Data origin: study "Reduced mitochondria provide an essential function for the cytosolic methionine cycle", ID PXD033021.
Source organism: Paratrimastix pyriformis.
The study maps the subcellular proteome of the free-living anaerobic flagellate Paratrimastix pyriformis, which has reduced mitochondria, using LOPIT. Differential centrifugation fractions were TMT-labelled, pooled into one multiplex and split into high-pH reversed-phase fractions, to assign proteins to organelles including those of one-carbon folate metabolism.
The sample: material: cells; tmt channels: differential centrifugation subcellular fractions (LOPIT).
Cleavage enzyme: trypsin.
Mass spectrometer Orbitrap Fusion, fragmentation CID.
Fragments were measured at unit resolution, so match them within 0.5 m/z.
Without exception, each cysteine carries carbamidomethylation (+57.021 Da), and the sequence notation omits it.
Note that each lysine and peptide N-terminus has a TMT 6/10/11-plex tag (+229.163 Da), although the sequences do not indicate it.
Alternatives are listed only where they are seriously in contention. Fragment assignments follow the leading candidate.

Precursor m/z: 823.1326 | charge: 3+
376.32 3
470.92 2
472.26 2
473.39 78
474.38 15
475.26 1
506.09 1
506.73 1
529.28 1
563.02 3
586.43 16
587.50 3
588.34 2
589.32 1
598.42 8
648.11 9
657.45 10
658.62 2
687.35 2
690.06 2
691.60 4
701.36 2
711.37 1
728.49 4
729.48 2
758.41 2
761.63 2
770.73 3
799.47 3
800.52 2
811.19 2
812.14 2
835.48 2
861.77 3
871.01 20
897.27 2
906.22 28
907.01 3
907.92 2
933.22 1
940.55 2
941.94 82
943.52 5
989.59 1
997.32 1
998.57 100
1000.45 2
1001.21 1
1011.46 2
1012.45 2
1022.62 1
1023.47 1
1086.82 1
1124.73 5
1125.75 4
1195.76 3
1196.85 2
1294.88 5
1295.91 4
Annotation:
941.94  b18++
473.39  y2
906.22  b17++
586.43  y3
474.38  y2 isotope
657.45  y4
648.11  b11++
598.42  b10++
1124.73  b9
1294.88  b11
728.49  y5
1295.91  b11 isotope
691.60  b12++
1125.75  b9 isotope
799.47  y6
770.73  b14++
376.32  y1
1195.76  b10
658.62  y4 isotope
800.52  y6 isotope
940.55  b7
1196.85  b10 isotope
729.48  y5 isotope
Peptide call: DPDQALAALAVSGTEAAALPK (0.99)
Mass error: +1.0 ppm
Matched intensity: 62%
Backbone bonds with an ion: 12 of 20
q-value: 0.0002
Protein match: U4/U6 small nuclear ribonucleoprotein Prp4 (PAPYR_13275, A0ABQ8U0H8)
Position in protein: 147-167
Precursor neutral mass: 2466.376 Da
Order not fixed by the main ion series: D1-A7, A8-L9, G13-T14